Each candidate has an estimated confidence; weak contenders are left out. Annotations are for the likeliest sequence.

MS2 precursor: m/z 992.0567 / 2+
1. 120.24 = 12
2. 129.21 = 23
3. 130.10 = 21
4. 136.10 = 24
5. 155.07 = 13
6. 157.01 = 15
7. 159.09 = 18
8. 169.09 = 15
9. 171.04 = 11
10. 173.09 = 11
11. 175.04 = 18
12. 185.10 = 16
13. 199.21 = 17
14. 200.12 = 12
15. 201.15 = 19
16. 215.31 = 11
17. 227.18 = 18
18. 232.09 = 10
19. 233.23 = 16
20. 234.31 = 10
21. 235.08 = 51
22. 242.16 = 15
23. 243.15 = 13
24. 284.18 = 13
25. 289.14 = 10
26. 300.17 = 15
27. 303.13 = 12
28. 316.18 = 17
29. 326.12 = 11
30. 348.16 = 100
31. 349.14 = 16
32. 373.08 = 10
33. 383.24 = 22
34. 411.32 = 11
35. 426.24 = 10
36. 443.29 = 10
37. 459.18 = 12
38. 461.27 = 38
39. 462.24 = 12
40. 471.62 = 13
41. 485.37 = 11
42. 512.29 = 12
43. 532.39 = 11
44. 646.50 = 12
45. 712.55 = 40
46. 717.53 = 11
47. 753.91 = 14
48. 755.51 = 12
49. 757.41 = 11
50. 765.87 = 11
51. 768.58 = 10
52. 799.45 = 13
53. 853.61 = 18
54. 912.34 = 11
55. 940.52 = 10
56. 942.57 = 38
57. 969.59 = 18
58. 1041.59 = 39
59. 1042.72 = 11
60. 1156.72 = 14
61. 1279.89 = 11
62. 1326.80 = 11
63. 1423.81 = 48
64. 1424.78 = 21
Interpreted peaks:
175.04,y1
235.08,b2
348.16,b3
443.29,b4-H2O
461.27,b4
462.24,b4 13C
532.39,a5
712.55,y13 2+
755.51,b14 2+
942.57,b9 or y8
1041.59,y9
1042.72,y9 13C
1156.72,y10
1326.80,y12
1423.81,y13
1424.78,y13 13C
Call: SFILVPGIDVPFHSSVLR
Reliability: secure, 99%
Elemental formula: C94H147N23O24
Calculated monoisotopic mass: 1982.0989 Da
Mass error: -0.0 ppm
Measured neutral mass: 1982.099 Da

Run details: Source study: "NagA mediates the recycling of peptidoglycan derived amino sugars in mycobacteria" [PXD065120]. The analysed material came from Mycolicibacterium smegmatis. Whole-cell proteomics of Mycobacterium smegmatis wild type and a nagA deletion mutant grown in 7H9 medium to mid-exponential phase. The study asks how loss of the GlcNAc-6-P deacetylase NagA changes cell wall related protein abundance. Enzymatic digestion was performed using trypsin. Instrument used: Orbitrap Fusion. MS2 resolution: low (0.5 m/z tolerance).